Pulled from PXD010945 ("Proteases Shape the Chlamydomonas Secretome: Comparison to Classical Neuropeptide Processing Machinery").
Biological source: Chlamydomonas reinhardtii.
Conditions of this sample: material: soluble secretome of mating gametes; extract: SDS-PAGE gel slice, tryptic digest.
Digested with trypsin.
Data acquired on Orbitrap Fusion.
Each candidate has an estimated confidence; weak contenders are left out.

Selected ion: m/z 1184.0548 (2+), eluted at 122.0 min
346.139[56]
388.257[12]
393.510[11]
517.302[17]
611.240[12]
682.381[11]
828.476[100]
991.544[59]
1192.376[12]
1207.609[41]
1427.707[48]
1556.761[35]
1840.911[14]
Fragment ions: y7 at 828.48; y8 at 991.54; b3-H2O at 346.14; y12 at 1427.71; y10 at 1207.61; y13 at 1556.76; y4 at 517.30; y17 at 1840.91; y3 at 388.26; PTLEQL internal at 682.38
Candidate: DTFYGGGLEGYTDYPTLEQLK
Match confidence: 0.90
Modified residues: none | Intensity explained: 92% | Backbone bonds with an ion: 8 of 20 | Protein: NADH:flavin oxidoreductase/NADH oxidase N-terminal domain-containing protein (CHLRE_03g210513v5, A8JBW0) | Protein's organism: Chlamydomonas reinhardtii | Neutral mass: 2366.095 Da